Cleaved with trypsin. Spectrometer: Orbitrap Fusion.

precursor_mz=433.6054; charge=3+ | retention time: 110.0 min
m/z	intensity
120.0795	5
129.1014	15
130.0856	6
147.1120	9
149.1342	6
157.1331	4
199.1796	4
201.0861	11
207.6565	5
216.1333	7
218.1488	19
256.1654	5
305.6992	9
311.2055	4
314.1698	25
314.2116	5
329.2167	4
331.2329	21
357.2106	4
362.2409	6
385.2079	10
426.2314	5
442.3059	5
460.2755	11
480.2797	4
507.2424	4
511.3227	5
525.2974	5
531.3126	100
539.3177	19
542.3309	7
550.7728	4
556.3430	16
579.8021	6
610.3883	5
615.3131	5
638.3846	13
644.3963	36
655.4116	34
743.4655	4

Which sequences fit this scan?
1. SKLINVIAELAK, probability 0.99

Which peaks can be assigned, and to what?
531.3126,y5
644.3963,y6
655.4116,b6
314.1698,int. IAE
331.2329,y3
539.3177,b5-NH3
218.1488,y2
556.3430,b5
129.1014,y1-H2O
638.3846,b6-NH3
460.2755,y4
201.0861,int. AE
385.2079,int. AELA
147.1120,y1
216.1333,b2
130.0856,y1-NH3
442.3059,b4
329.2167,b3
311.2055,b3-H2O
743.4655,y7

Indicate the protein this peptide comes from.
Adenylosuccinate lyase (purB, C0D112, [Clostridium] asparagiforme), residues 127 to 138.

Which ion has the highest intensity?
The annotation at m/z 531.3126 is y5, which stands for the last 5 residues (AELAK), charge 1+.

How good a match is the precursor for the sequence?
m/z calculated: 433.6063. Resulting error: -2.0 ppm.